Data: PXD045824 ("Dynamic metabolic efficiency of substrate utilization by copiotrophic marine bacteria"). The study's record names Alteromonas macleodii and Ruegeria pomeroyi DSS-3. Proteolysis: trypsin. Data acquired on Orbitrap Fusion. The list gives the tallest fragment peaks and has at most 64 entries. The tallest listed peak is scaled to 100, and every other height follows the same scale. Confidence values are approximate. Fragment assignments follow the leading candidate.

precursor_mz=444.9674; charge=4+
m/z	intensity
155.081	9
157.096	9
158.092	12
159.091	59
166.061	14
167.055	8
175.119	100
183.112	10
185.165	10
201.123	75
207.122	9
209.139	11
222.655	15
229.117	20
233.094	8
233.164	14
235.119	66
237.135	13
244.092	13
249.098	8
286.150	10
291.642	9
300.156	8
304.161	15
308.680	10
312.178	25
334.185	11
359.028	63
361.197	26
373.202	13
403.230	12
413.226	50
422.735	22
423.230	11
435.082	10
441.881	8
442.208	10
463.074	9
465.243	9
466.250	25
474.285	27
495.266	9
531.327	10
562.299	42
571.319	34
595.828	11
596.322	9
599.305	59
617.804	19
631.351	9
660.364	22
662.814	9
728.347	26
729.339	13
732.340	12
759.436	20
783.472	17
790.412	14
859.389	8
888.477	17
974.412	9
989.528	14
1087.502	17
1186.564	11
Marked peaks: y1 = 175.119, y2 = 312.178, y3 = 413.226, y4 = 599.305, y4^2+ = 300.156, y5 = 728.347, y6 = 859.389, y7 = 974.412, y8 = 1087.502, y9 = 1186.564, y10^3+ = 441.881, b3 = 244.092, y1-NH3 = 158.092, y4-NH3^2+ = 291.642, internal PHV = 334.185, internal HVLD = 465.243, internal PHVLD = 562.299, imm W = 159.091
Candidates:
1) GADLPHVLDMEWTHR [99%]
Calculated mass: 1775.8413 Da; Matched intensity: 37%; Bonds covered: 11 of 14; Source protein: Glycosyl hydrolase, family 25 (SPO3258, Q5LNE7); Taxon: Ruegeria pomeroyi; Measured neutral mass: 1775.840 Da; Order not fixed by the main ion series: G1-D3, L4-P5